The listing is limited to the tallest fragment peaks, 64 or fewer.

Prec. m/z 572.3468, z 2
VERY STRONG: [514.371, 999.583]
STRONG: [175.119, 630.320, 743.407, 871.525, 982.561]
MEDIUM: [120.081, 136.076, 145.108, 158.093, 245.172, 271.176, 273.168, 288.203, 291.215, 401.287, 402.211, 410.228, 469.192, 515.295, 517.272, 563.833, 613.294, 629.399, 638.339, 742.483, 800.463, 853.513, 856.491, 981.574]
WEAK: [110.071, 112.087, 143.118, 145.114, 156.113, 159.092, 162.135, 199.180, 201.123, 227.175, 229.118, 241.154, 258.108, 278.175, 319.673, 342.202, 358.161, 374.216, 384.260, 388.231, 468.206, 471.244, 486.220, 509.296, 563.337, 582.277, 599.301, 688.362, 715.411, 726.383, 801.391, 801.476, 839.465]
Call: [iTRAQ4plex]-QELDLLLR
Conf.: 98%
Modifications: an iTRAQ 4-plex tag on the N-terminus; Elemental formula: C48[13C]3H90N13[15N]O15; Monoisotopic mass: 1142.6781 Da; Error: +0.8 ppm; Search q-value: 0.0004
Identified fragments:
y4	514.371
y1	175.119
b4	630.320
y7	871.525
b5	743.407
precursor-NH3(2+)	563.833
y6	742.483
b1	273.168
tag ion	145.108
b2	402.211
y2-NH3	271.176
y5	629.399
b6	856.491
y1-NH3	158.093
b3	515.295
a1	245.172
b4-NH3	613.294
y2	288.203
y7-H2O	853.513
y3	401.287
y3-NH3	384.260
internal LDL	342.202
internal LL	227.175
internal LL-CO	199.180
precursor-H2O(2+)	563.337
b5-NH3	726.383
a2	374.216
internal LD	229.118
a5	715.411
b6-NH3	839.465
internal ELDL	471.244
internal ELD	358.161
internal LD-CO	201.123
imm(R-NH3)	112.087

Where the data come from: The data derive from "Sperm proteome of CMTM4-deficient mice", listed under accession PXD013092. Species: Mus musculus. Recorded for this sample: material: sperm; itraq mix: Cmtm4 knockout and wild type. Proteins were digested with trypsin. Acquired on Q Exactive.